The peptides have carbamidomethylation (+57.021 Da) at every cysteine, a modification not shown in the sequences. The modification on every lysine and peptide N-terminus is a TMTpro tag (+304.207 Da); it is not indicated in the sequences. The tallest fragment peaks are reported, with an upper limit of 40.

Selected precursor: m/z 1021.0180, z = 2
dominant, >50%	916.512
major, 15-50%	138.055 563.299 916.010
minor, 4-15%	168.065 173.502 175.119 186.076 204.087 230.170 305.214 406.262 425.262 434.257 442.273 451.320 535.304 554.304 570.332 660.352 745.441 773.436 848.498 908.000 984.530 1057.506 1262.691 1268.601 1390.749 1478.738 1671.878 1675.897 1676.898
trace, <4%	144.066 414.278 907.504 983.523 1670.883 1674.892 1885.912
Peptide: EEPLPNPGSFDELHR (near certain)
Modifications: only the fixed ones
Formula: C84[13C]7H138N22[15N]2O29
Calculated mass: 2040.0237 Da
Matched intensity: 34%
Cleavages seen: 8 of 14
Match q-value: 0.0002
Precursor neutral mass: 2040.021 Da
Residues the ladder does not order: P5-N6, P7-D11, L13-H14
Assignments: y1 175.119 | intact tag 305.214 | a1 406.262 | y3 425.262 | b1 434.257 | a2 535.304 | y4 554.304 | b2 563.299 | b3 660.352 | a4 745.441 | b4 773.436 | b6 984.530 | y9 1057.506 | y11 1268.601 | y13 1478.738

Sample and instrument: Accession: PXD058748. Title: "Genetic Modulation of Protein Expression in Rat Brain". The sample was sourced from Rattus norvegicus. Sample conditions: material: whole brain. Digestion protease: trypsin. MS2 spectra: HCD, acquired on Orbitrap Fusion.